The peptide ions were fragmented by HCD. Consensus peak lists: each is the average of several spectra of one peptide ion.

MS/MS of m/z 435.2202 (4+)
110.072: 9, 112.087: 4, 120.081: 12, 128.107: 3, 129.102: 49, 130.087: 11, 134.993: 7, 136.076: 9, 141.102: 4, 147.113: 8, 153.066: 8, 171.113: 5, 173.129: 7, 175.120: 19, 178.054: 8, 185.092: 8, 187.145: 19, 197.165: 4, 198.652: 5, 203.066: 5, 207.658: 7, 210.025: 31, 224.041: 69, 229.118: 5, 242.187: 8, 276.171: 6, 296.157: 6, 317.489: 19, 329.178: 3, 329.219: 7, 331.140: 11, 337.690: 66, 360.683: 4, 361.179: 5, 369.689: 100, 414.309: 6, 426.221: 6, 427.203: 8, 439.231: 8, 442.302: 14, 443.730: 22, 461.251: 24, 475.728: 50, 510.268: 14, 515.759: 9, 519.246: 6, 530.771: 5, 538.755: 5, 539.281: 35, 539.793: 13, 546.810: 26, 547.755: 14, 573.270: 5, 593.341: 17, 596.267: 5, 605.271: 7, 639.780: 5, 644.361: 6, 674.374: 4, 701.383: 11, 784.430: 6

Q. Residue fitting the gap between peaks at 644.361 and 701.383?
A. The spacing of 57.022 matches glycine (G), whose residue mass is 57.021.

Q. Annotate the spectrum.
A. y1 +R (175.12); y5++ (369.69); y6++ +D (427.20); y7++ +P (475.73); y7+++ (317.49); y8++ +S (519.25); y9++ +G (547.76); y10++ +D (605.27); b2 +KL (242.19); b3 +S (329.22); b4 +I (442.30); b6 +SD (644.36); b7 +G (701.38); y5-CH4SO (674.37); y5-CH4SO++ (337.69); y5-NH3++ (361.18); y7-CH4SO++ (443.73); y9-CH4SO++ (515.76); y9-H2O++ (538.76); y10-CH4SO++ (573.27); y10-H2O++ (596.27); y11-H2O++ (639.78); a4 (414.31); imm R-NH3 (112.09); imm Y (136.08)

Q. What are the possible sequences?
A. KLSISDGSPDPYM(+15.99)RR [near certain]

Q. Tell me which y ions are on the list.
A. y1, y5, y6, y7, y8, y9 and y10.